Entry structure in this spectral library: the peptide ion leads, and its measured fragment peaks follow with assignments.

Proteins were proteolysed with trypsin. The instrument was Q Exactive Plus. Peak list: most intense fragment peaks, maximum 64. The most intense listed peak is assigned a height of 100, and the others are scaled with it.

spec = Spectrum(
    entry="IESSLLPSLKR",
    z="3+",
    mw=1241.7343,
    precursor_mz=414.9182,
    ms2=[(86.10,100,"imm(L/I)"),(87.06,2),(102.06,6,"imm(E)"),(110.07,7),(120.08,6),(125.17,1),(129.06,1),(129.10,8),(136.08,10),(147.11,2),(162.09,2),(165.93,1),(175.07,2,"internal SS"),(175.12,11,"y1"),(182.08,3),(199.18,10,"internal LL-CO"),(201.09,2),(209.08,2),(215.14,17,"a2"),(223.09,2),(227.18,2,"internal LL"),(243.13,6,"b2"),(270.14,20,"internal SSL-H2O"),(275.17,5),(286.10,5),(288.15,8,"internal SSL"),(300.69,9,"y5++"),(343.16,2),(353.18,2),(371.19,2),(380.16,2),(399.19,5,"b4-H2O"),(503.33,8,"y4"),(509.21,2),(565.87,2),(583.35,2,"y5-NH3"),(600.38,80,"y5"),(602.35,7),(713.47,13,"y6"),(715.44,2),(826.54,5,"y7")]
)
Estimated confidence: 99%

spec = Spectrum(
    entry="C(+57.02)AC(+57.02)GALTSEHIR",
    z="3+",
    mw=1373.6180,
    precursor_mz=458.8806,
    ms2=[(97.45,8),(101.07,4),(102.05,4,"imm(E)"),(110.07,19,"imm(H)"),(113.07,4),(113.56,2),(115.09,3),(120.08,5),(129.07,2),(129.10,24),(130.09,9),(133.04,14,"a1"),(136.08,8),(141.07,7),(143.12,3),(147.11,10),(159.09,3),(171.11,4),(173.13,5),(175.07,2),(175.12,17,"y1"),(183.11,2),(183.15,9),(185.16,2),(187.14,3),(196.14,3),(197.13,9),(201.12,8),(204.08,19,"a2"),(215.14,3),(218.06,8),(225.12,2),(229.12,3),(232.07,4,"b2"),(243.65,9),(246.16,100),(246.18,3),(251.15,2),(288.20,4,"y2"),(289.10,20,"internal AC(+57.02)G"),(345.22,3),(347.52,3),(359.20,9),(425.26,5,"y3"),(441.21,4),(486.30,4),(514.26,3),(543.32,4),(554.30,4,"y4"),(588.29,4),(641.33,17,"y5"),(674.34,4),(675.36,4),(688.39,10),(742.38,22,"y6"),(803.41,3),(855.46,10,"y7"),(926.50,4,"y8"),(983.52,3,"y9")]
)
Estimated confidence: 99%

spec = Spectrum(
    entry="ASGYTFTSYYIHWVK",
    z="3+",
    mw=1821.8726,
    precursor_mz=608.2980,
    ms2=[(129.10,15,"y1-H2O"),(130.09,16,"y1-NH3"),(131.08,23,"a2"),(136.08,100,"imm(Y)"),(141.06,4,"b2-H2O"),(147.11,8,"y1"),(159.08,18,"b2"),(159.09,9,"imm(W)"),(176.11,4),(193.10,23,"internal GY-CO"),(198.09,8,"b3-H2O"),(199.18,4),(221.09,6,"internal GY"),(221.13,38,"internal TF-CO"),(237.12,16,"internal YT-CO"),(246.18,5,"y2"),(249.12,22,"internal TF"),(265.12,7,"internal YT"),(304.13,8,"internal GYT-H2O"),(308.12,5,"internal SGY"),(322.14,5,"internal GYT"),(324.14,15,"internal HW"),(350.17,5,"internal TFT"),(419.19,5),(423.21,5),(432.26,15,"y3"),(437.23,5,"internal IHW"),(569.32,27,"y4"),(659.43,4),(682.41,13,"y5"),(765.35,5),(845.46,22,"y6"),(1008.54,10,"y7"),(1095.55,25,"y8"),(1196.61,26,"y9")]
)
Estimated confidence: 99%